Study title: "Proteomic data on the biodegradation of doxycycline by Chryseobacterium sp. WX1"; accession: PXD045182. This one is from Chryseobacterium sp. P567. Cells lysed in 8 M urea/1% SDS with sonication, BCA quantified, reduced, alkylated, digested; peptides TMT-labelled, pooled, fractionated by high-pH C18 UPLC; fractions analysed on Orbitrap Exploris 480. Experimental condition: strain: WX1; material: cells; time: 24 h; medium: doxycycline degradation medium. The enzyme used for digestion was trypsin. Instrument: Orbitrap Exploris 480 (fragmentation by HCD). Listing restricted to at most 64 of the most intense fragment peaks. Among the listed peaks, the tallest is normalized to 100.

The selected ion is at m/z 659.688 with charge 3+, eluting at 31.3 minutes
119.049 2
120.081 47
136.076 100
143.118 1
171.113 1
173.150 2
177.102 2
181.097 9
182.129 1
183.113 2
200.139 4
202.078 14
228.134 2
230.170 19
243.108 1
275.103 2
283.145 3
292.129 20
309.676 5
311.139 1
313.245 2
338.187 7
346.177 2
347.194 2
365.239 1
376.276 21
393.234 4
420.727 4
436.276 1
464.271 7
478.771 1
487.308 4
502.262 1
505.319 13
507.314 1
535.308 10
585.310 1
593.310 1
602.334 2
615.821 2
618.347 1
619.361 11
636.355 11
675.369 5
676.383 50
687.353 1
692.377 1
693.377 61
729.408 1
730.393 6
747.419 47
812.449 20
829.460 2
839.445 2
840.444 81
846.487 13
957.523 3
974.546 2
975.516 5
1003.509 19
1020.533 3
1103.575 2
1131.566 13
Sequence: [TMT6plex]-YAATGFYQVAGNEK[TMT6plex]
Estimated probability: 0.99
Mods: a TMT 6/10/11-plex tag on the N-terminus and a TMT 6/10/11-plex tag on K14
Calculated mass: 1976.0409 Da
Intensity explained: 90%
Backbone bonds with an ion: 13 of 13
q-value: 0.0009
Cleavage: one end was not made by the enzyme
Fragment annotation:
- 120.081: imm F
- 136.076: imm Y
- 143.118: int(VA-CO)
- 171.113: int(VA)
- 200.139: int(QV-CO)
- 228.134: int(QV)
- 230.170: whole tag
- 243.108: int(AGN)
- 283.145: int(FY-CO)
- 292.129: int(YQ)
- 311.139: int(FY)
- 365.239: a1
- 376.276: y1
- 393.234: b1
- 436.276: a2
- 464.271: b2
- 478.771: y7-H2O 2+
- 487.308: y2-H2O
- 505.319: y2
- 507.314: a3
- 535.308: b3
- 602.334: y3-NH3
- 618.347: b4-H2O
- 619.361: y3
- 636.355: b4
- 675.369: b5-H2O
- 676.383: y4
- 693.377: b5
- 729.408: y5-H2O
- 730.393: y5-NH3
- 747.419: y5
- 812.449: a6
- 829.460: y6-NH3
- 840.444: b6
- 846.487: y6
- 957.523: y7-NH3
- 974.546: y7
- 975.516: a7
- 1003.509: b7
- 1103.575: a8
- 1131.566: b8